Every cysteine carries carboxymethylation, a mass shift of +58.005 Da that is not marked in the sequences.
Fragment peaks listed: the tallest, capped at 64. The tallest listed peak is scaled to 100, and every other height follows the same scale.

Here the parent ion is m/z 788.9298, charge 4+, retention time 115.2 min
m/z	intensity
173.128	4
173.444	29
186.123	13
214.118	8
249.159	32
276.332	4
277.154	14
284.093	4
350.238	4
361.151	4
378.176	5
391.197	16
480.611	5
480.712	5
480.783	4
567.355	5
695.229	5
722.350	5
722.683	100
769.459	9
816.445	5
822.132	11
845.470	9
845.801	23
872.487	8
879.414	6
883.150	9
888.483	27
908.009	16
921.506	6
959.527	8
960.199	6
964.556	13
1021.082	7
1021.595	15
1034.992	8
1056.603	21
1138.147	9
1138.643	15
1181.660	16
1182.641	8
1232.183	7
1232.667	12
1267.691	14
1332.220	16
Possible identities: {"LYNVEATSYALLALLARKDYDTTPPVVR": "near certain, 99%"}
Elemental formula: C144H230N36O43
Theoretical neutral mass: 3151.6918 Da
Backbone bonds with an ion: 14 of 27
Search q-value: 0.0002
Species: Bos taurus
Residues whose order the peaks leave open: L1-Y2, L14-D21, P24-R28
Peak annotations:
186.123 int(NV-28)
214.118 int(NV)
249.159 a2
277.154 b2
391.197 b3
567.355 y5
769.459 y7
845.470 y23^3
845.801 y23^3 M+1
872.487 y15^2
888.483 y24^3
908.009 y16^2
921.506 y25^3
959.527 y26^3
964.556 y17^2
1021.082 y18^2
1056.603 y19^2
1138.147 y20^2
1138.643 y20^2 M+1
1181.660 y21^2
1232.183 y22^2
1267.691 y23^2
1332.220 y24^2

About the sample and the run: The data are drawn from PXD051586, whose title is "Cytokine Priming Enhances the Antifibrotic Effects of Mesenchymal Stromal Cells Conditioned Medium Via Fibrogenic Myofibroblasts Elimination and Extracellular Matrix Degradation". Organism: Homo sapiens. Sample conditions: strain: adipose-derived mesenchymal stromal cells; material: conditioned medium; treatment: none (resting); extract: proteins retained on 3 kDa filter. Proteolysis was carried out with trypsin. Measurements were performed with Orbitrap Fusion as the instrument.